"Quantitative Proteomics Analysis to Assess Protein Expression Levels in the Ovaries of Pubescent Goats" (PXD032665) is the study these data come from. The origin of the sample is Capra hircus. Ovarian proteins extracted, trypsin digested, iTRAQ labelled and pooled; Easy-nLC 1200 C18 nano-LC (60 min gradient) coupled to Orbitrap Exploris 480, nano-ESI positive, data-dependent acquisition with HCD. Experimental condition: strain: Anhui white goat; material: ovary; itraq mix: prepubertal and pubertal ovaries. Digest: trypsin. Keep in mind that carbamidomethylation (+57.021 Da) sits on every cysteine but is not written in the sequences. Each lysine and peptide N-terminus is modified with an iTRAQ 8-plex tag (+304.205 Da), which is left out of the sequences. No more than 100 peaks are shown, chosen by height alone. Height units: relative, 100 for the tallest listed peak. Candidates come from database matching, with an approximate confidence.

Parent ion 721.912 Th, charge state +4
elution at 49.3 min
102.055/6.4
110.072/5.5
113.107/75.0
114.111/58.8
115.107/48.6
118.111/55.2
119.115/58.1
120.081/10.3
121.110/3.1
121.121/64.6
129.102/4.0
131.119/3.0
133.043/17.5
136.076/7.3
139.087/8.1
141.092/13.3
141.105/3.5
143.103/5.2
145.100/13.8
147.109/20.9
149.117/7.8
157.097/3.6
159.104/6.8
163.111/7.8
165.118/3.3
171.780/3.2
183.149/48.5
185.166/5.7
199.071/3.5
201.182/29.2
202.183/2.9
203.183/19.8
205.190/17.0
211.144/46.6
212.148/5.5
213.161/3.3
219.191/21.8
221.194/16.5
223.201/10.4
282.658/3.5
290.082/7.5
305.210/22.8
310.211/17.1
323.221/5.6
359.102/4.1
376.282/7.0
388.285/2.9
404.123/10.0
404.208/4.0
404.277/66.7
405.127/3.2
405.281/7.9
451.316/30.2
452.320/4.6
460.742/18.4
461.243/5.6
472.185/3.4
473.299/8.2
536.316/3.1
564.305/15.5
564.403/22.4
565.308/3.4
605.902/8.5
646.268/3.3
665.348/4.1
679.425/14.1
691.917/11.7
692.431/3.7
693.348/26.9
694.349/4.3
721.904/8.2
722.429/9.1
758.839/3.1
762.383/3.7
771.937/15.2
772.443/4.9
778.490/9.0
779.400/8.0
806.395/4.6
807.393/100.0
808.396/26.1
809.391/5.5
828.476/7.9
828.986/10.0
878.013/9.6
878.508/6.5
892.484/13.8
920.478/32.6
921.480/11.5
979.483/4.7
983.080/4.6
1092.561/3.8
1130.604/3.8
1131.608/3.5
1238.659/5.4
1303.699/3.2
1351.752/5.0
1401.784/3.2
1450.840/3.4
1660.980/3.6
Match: VCENIPIVLCGN[+0.9840]KVDIK
Estimated confidence: 0.98
Modifications: deamidation on N12
Formula: C106[13C]21H218N31[15N]3O36S2
Neutral mass: 2883.619 Da
Annotation:
807.393: b4+
113.107: reporter
404.277: b1+
121.121: reporter
114.111: reporter
119.115: reporter
118.111: reporter
115.107: reporter
920.478: b5+
451.316: y1+
693.348: b3+
808.396: b4+ isotope
305.210: cleaved tag
564.403: y2+
133.043: immonium C(cam)
310.211: internal PIV
564.305: b2+
771.937: y8++
679.425: y3+
892.484: a5+
691.917: y7++
921.480: b5+ isotope
404.123: internal CEN
878.013: y10++
778.490: y4+
605.902: y5++
779.400: a4+
828.476: y9++
405.281: b1+ isotope
376.282: a1+
878.508: y10++ isotope
102.055: immonium E
772.443: y8++ isotope
983.080: y12++
452.320: y1+ isotope
694.349: b3+ isotope
665.348: a3+
1130.604: b7+
1131.608: b7+ isotope
565.308: b2+ isotope
405.127: internal CEN isotope
121.110: reporter
536.316: a2+